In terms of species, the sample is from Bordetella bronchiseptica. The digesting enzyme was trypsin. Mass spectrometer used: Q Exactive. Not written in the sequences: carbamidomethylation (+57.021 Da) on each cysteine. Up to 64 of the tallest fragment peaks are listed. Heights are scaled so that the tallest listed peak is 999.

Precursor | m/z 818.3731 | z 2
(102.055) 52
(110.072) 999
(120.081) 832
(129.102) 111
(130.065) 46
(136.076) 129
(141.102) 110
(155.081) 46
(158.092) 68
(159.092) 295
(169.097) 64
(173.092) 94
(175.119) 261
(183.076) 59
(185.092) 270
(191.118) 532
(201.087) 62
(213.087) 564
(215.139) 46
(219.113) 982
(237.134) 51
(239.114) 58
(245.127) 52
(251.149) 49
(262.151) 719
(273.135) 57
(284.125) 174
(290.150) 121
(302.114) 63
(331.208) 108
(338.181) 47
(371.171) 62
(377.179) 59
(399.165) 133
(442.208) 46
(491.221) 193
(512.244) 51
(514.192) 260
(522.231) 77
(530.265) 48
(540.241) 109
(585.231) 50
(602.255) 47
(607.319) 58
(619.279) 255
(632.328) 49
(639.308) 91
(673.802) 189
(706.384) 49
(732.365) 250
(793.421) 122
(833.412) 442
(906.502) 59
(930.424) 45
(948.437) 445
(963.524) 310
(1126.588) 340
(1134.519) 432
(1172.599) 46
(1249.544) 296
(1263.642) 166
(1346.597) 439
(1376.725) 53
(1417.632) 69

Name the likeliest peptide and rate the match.
FAAPDWDTLQNDSR (99%)

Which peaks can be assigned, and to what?
120.081: imm. F; 141.102: internal AP-CO; 158.092: y1-NH3; 159.092: imm. W; 169.097: internal AP; 175.119: y1; 185.092: internal PD-CO; 191.118: a2; 213.087: internal PD; 215.139: internal TL; 219.113: b2; 245.127: y2-NH3; 262.151: y2; 284.125: internal APD; 290.150: b3; 302.114: internal DW; 377.179: y3; 399.165: internal PDW; 491.221: y4; 514.192: internal PDWD; 602.255: y5-NH3; 619.279: y5; 673.802: y11^2; 732.365: y6; 833.412: y7; 930.424: y8-H2O; 948.437: y8; 1134.519: y9; 1249.544: y10; 1346.597: y11; 1417.632: y12

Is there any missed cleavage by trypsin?
No site was missed.

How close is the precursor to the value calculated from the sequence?
The deviation from the calculated m/z of 818.3735 is -0.5 ppm.